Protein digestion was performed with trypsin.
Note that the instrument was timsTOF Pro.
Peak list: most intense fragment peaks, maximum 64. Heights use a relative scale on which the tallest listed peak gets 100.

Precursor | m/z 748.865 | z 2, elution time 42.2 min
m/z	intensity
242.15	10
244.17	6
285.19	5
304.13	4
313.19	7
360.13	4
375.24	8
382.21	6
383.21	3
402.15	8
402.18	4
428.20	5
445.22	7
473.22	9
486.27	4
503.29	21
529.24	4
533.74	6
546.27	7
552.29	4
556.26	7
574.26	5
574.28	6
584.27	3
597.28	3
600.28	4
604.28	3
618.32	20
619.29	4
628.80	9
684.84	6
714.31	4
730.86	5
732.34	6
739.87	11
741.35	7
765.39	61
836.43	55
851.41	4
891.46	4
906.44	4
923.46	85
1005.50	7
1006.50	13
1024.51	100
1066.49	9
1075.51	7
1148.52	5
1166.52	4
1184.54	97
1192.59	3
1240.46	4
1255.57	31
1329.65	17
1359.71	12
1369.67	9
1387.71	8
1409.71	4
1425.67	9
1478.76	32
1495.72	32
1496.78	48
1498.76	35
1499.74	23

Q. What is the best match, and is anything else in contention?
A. AGLAC[Carbamidomethyl]TSAFDQTVR [99%]

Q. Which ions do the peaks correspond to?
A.
y9	1024.51
y10	1184.54
y8	923.46
y6	765.39
y7	836.43
y11	1255.57
y4	503.29
y5	618.32
y9-18	1006.50
b3	242.15
b5	473.22
y13	1425.67
y3	375.24
a5	445.22
b4	313.19
b6-18	556.26
a6	546.27
y12(2+)	684.84
b8	732.34
a4	285.19
b6	574.26
y4-17	486.27
y8-17	906.44
y11-18(2+)	619.29
int(GLAC[Carbamidomethyl])	402.18
y10-18	1166.52

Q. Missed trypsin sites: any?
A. None were missed.

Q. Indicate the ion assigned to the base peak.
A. m/z 1024.51 = y9; the last 9 residues (TSAFDQTVR), charge 1+.